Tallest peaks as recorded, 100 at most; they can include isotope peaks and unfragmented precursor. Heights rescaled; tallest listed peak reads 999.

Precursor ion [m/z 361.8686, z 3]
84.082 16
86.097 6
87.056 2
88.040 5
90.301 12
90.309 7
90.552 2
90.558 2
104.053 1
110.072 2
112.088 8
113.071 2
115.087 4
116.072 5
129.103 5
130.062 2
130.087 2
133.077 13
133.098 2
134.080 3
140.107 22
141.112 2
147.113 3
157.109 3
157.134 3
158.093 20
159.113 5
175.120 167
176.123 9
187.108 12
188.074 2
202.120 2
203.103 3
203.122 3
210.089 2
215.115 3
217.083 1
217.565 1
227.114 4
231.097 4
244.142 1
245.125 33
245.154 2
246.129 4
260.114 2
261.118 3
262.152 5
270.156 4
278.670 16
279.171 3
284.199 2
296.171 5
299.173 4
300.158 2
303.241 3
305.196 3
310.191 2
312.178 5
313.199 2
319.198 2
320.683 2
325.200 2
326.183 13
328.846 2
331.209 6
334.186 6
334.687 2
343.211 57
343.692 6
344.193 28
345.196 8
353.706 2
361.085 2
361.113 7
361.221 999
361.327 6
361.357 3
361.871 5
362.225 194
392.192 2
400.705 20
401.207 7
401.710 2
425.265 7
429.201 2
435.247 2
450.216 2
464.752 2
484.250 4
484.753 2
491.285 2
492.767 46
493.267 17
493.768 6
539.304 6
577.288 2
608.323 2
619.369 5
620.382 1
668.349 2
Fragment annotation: 175.120 y1 +R | 278.670 y4²⁺ +PQR | 400.705 y6²⁺ +DE | 492.767 y7²⁺ +K[+56.0262] | 328.846 y7³⁺ | 284.199 b2 +VK[+56.0262] | 157.109 y1-H2O | 158.093 y1-NH3 | 539.304 y4-NH3 | 270.156 y4-NH3²⁺ | 668.349 y5-NH3 | 334.186 y5-H2O²⁺ | 392.192 y6-NH3²⁺ | 484.250 y7-NH3²⁺ | 361.871 precursor³⁺ | 300.158 internal K[+56.0262]D | 429.201 internal K[+56.0262]DE | 88.040 imm D | 112.088 imm R-NH3 | 176.123 y1 13C | 279.171 y4²⁺ 13C | 334.687 y5-H2O²⁺ 13C | 401.207 y6²⁺ 13C | 401.710 y6²⁺ 13C2 | 484.753 y7-NH3²⁺ 13C | 493.267 y7²⁺ 13C | 493.768 y7²⁺ 13C2
Sequence: VK[+56.0262]DEPQRR, probability 90%
Calculated mass: 1082.5833 Da
Precursor mass error: +0.7 ppm
Matched intensity: 19%
Cleavages seen: 4 of 7
Precursor neutral mass: 1082.584 Da
Order taken from the database: D3-E4, P5-R7

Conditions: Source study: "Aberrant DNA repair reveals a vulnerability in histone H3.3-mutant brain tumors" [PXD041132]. This sample is of Homo sapiens origin. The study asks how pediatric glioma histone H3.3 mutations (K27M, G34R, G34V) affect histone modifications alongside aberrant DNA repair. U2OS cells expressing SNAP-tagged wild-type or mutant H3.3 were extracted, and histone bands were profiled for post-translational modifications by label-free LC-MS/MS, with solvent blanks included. Total extracts run on SDS-PAGE; histone and SNAP-H3.3 bands excised, propionylated, trypsin digested, C8 StageTip cleaned; C18 nanoLC 50-min gradient, Q Exactive HF DDA top10. Recorded for this sample: strain: U2OS; material: cells (histone gel bands from total extract). Digestion enzyme: trypsin. MS/MS on Q Exactive HF, fragmentation by HCD.